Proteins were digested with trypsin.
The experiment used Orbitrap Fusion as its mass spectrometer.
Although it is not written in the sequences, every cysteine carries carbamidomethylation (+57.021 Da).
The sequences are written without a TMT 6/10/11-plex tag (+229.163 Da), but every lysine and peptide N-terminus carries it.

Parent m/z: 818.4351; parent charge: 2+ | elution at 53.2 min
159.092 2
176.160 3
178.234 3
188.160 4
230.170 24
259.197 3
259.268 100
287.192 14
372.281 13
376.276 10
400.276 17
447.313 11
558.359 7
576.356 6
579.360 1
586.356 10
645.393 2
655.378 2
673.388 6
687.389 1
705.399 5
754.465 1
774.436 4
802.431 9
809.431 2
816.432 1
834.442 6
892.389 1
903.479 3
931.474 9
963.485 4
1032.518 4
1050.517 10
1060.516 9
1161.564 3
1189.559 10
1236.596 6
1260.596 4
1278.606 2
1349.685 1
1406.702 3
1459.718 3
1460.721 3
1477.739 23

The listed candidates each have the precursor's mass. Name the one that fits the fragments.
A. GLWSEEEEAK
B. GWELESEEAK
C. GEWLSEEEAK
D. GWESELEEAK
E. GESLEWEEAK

A, i.e. GLWSEEEEAK.

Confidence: confident, 99%
Assigned peaks: 159.09 (Imm-W) | 230.17 (whole tag) | 259.20 (a1) | 287.19 (b1) | 372.28 (a2) | 376.28 (y1) | 400.28 (b2) | 447.31 (y2) | 558.36 (a3) | 576.36 (y3) | 586.36 (b3) | 645.39 (a4) | 655.38 (b4-H2O) | 673.39 (b4) | 687.39 (y4-H2O) | 705.40 (y4) | 774.44 (a5) | 802.43 (b5) | 809.43 (parent-H2O^2) | 816.43 (y5-H2O) | 834.44 (y5) | 903.48 (a6) | 931.47 (b6) | 963.49 (y6) | 1032.52 (a7) | 1050.52 (y7) | 1060.52 (b7) | 1161.56 (a8) | 1189.56 (b8) | 1236.60 (y8) | 1260.60 (b9) | 1349.69 (y9)